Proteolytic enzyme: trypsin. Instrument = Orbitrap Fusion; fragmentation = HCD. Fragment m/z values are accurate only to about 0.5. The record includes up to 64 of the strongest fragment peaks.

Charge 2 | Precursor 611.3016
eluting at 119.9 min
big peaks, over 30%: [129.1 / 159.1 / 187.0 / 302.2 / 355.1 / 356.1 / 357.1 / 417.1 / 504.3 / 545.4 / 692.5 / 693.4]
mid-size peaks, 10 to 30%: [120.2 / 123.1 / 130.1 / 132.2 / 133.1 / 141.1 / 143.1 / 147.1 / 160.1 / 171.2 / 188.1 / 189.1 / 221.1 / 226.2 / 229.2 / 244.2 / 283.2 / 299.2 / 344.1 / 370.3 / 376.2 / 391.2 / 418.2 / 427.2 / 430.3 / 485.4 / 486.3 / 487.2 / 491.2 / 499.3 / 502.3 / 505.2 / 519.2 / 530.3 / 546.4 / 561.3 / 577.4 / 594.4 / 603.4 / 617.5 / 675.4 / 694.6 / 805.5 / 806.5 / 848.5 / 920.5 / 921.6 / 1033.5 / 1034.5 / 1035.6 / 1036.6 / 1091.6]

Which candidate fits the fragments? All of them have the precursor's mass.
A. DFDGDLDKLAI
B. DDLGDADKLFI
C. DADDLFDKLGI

DADDLFDKLGI, labeled C. b and y ions that find a matching peak: 2 for A, 3 for B and 13 for C.

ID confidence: 99%
Peak annotations: 132.2 = y1 | 189.1 = y2 | 430.3 = y4 | 545.4 = y5 | 692.5 = y6 | 805.5 = y7 | 920.5 = y8 | 1035.6 = y9 | 187.0 = b2 | 417.1 = b4 | 530.3 = b5 | 1033.5 = b9 | 171.2 = y2-18 | 675.4 = y6-17 | 159.1 = a2 | 302.2 = b3 or y3 | 120.2 = imm. F | 418.2 = b4 M+1 | 546.4 = y5 M+1 | 1036.6 = y9 M+1